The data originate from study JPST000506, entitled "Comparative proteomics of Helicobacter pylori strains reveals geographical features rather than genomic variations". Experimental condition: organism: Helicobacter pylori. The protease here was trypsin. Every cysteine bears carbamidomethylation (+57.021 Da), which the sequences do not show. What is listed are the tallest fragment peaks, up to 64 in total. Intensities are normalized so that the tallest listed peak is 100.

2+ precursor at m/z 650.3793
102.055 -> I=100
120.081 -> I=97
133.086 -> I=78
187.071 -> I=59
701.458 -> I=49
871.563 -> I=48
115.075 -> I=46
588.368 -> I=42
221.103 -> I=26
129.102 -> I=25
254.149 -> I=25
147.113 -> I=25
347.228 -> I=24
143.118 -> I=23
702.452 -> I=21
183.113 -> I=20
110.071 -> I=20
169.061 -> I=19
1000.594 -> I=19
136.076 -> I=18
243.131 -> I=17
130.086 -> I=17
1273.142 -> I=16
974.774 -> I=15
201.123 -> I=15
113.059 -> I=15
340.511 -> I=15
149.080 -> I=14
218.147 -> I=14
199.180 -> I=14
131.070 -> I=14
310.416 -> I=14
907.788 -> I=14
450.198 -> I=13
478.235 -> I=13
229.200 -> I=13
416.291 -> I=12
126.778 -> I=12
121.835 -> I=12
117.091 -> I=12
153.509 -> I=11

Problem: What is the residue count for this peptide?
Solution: 12 residues.

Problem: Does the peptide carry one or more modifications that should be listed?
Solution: Nope.

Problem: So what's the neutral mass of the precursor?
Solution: M = (m/z − 1.00728) × 2 = 1298.744 Da.

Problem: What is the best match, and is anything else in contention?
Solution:
1) EGLEGIIIQSLK [0.99]

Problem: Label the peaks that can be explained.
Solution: 102.06 [a1+]; 129.10 [y1-H2O+]; 130.09 [y1-NH3+]; 147.11 [y1+]; 169.06 [b2-H2O+]; 187.07 [b2+]; 347.23 [y3+]; 588.37 [y5+]; 701.46 [y6+]; 702.45 [y6+ 13C]; 871.56 [y8+]; 1000.59 [y9+]

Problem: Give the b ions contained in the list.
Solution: b2.

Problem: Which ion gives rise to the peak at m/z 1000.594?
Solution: The peak at m/z 1000.594 is assigned to y9+, which represents the last 9 residues (EGIIIQSLK), charge 1+.

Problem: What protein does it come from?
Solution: HAAAP family serine/threonine permease (BB432_06575, A0AAX0RJH8, Helicobacter pylori), residues 314 to 325; it is shared, with other genes numbering 33.